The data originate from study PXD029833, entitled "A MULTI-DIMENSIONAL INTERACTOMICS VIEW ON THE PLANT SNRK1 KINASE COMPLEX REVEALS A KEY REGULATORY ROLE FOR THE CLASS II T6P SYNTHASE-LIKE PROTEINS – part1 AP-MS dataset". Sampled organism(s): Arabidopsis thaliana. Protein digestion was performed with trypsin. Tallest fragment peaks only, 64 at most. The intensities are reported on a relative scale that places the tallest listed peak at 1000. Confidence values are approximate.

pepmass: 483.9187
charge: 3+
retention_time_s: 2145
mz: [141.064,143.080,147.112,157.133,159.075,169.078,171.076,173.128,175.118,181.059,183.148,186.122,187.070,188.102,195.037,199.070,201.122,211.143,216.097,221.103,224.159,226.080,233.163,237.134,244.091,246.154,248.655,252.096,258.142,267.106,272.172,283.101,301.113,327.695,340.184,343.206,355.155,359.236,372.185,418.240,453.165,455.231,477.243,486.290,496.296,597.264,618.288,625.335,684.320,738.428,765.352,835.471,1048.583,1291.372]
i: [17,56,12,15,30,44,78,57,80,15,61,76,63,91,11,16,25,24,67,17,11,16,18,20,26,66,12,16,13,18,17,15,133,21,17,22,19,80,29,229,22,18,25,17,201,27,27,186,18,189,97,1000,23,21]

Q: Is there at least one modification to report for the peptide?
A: None.

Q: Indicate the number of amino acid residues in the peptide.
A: Its length is 13 residues.

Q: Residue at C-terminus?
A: Arginine, i.e. R.

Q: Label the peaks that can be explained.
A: 175.118 (y1); 246.154 (y2); 359.236 (y3); 496.296 (y4); 248.655 (y4^2); 625.335 (y5); 738.428 (y6); 835.471 (y7); 418.240 (y7^2); 1048.583 (y9); 216.097 (b2); 199.070 (b2-17); 597.264 (b6-18); 188.102 (a2); 141.064 (internal TG-18); 159.075 (internal TG); 183.148 (internal PL-28); 187.070 (internal GE); 211.143 (internal PL); 226.080 (internal EN-18); 244.091 (internal EN); 267.106 (internal EH); 283.101 (internal GEN-18); 301.113 (internal GEN); 340.184 (internal PLE); 477.243 (internal PLEH)

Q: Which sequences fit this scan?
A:
- NTGENVPLEHIAR | high, 99%

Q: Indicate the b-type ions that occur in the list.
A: b2.

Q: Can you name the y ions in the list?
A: y1, y2, y3, y4, y5, y6, y7 and y9.

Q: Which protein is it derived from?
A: Eukaryotic translation initiation factor 3 subunit K (TIF3K1, Q9SZA3), residues 208 to 220 (not unique: other genes encoding it, 4).